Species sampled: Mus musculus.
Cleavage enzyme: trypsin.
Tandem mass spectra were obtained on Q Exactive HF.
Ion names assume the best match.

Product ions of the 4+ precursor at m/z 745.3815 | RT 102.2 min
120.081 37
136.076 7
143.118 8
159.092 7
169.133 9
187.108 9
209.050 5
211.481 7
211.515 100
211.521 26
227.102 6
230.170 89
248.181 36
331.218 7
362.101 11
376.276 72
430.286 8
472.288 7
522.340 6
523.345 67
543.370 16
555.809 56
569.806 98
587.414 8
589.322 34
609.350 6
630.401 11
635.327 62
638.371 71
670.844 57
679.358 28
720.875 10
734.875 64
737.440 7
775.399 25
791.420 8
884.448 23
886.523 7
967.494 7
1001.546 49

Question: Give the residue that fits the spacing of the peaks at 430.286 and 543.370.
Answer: The match is leucine or isoleucine (L/I): gap 113.084, residue mass 113.084.

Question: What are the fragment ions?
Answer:
m/z 376.276: y1 +K(tmt)
m/z 523.345: y2 +F
m/z 638.371: y3 +D
m/z 737.440: y4 +V
m/z 967.494: y6 +DD
m/z 331.218: b1 +(tmt)-T
m/z 430.286: b2 +V
m/z 543.370: b3 +L
m/z 630.401: b4 +S
m/z 886.523: b7 +ANA
m/z 1001.546: b8 +D
m/z 569.806: b9++ +H
m/z 635.327: b10++ +M
m/z 670.844: b11++ +A
m/z 734.875: b12++ +Q
m/z 791.420: b13++ +I
m/z 884.448: b15++ +EG
m/z 362.101: MDD internal
m/z 120.081: imm F
m/z 230.170: cleaved tag

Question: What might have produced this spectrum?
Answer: (tmt)-TVLSANADHMAQIEGLMDDVDFK(tmt), 99%

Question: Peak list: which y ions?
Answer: y1, y2, y3, y4 and y6.

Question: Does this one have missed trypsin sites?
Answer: None.

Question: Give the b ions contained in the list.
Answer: b1, b2, b3, b4, b7, b8, b9, b10, b11, b12, b13 and b15.